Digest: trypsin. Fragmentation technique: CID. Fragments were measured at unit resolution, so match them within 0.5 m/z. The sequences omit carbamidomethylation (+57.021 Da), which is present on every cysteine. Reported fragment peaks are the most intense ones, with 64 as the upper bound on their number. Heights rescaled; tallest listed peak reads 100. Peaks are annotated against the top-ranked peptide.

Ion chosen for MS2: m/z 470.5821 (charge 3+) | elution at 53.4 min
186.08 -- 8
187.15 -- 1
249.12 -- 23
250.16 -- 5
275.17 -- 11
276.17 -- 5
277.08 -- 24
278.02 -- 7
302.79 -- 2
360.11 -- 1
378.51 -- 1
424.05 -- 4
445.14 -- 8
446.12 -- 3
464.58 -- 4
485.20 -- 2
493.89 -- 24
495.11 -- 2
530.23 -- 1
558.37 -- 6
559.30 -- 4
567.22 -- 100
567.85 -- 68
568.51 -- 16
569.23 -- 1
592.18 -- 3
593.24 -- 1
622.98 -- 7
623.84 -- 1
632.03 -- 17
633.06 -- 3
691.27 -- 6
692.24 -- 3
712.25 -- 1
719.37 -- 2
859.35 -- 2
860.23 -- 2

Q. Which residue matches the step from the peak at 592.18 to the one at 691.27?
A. Subtraction gives 99.09, which matches the residue mass of valine (V) (99.07).

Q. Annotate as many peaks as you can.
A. y2 (275.17) | y5^2+ (302.79) | y6 (719.37) | y9^2+ (493.89) | y10^2+ (567.22) | y11^2+ (632.03) | b2 (277.08) | b3 (424.05) | b5 (592.18) | b6 (691.27) | b10^2+ (568.51) | y10-H2O^2+ (558.37) | a2 (249.12) | precursor-H2O^3+ (464.58) | b6 isotope (692.24)

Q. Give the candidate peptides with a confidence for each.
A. FEFPAVDTLDKK, probability 0.99

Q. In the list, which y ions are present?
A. y2, y5, y6, y9, y10 and y11.